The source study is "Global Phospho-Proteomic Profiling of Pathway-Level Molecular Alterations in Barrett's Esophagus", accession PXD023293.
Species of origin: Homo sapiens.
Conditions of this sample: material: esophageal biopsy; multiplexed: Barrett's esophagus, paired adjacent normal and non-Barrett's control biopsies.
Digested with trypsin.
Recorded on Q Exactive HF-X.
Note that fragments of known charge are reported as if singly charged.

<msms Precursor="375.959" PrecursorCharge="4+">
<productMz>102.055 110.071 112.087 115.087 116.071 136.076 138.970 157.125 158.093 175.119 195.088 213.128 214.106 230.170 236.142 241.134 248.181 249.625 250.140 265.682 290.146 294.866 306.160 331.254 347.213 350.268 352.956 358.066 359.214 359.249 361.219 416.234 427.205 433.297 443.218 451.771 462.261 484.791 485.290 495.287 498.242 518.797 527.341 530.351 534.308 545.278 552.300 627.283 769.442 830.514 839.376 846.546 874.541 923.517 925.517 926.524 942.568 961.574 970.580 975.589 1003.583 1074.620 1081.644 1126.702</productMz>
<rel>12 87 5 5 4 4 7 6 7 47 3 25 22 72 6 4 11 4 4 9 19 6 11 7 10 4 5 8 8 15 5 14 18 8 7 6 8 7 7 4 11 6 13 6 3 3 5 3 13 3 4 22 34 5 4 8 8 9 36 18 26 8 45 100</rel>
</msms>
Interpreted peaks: 102.055 -> imm(E), 110.071 -> imm(H), 112.087 -> imm(R-NH3), 158.093 -> y1-NH3, 175.119 -> y1, 214.106 -> y3++, 230.170 -> whole tag, 249.625 -> y4++, 290.146 -> y2, 359.214 -> b1, 416.234 -> b2, 427.205 -> y3, 498.242 -> y4, 627.283 -> y5, 846.546 -> a4, 874.541 -> b4, 975.589 -> a5, 1003.583 -> b5, 1074.620 -> b6
Peptide candidates:
1) (tmt)-EGTK(tmt)EAHDR - confident
Formula: C57[13C]8H107N17[15N]2O21; Monoisotopic mass: 1499.8098 Da; Explained intensity: 48%; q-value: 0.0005; Protein match: Heme oxygenase 2 (HMOX2, P30519); Location: 39-47; Order not shown by the fragments: T3-K4